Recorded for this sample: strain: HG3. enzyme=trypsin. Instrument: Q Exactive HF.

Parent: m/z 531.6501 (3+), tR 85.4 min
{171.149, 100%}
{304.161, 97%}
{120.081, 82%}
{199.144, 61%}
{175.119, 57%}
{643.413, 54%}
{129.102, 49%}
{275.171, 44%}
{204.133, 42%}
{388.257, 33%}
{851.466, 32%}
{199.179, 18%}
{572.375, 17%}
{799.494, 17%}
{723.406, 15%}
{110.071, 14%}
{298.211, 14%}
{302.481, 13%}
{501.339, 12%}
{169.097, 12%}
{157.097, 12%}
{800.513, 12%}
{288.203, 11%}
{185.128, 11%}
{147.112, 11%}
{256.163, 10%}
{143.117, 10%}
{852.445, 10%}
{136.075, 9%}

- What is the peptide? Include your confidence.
  VVVEPAGAAGVAAILAGK - 99%

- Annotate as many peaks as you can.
  147.112 y1, 204.133 y2, 275.171 y3, 388.257 y4, 501.339 y5, 572.375 y6, 643.413 y7, 799.494 y9, 199.144 b2, 298.211 b3, 723.406 b8, 851.466 b10, 129.102 y1-H2O, 171.149 a2, 157.097 int GV, 169.097 int PA, 185.128 int AI, 256.163 int AAI

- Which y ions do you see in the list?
  y1, y2, y3, y4, y5, y6, y7 and y9.

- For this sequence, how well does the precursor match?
  m/z (calc) = 531.6505; error = -0.8 ppm.

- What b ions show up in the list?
  b2, b3, b8 and b10.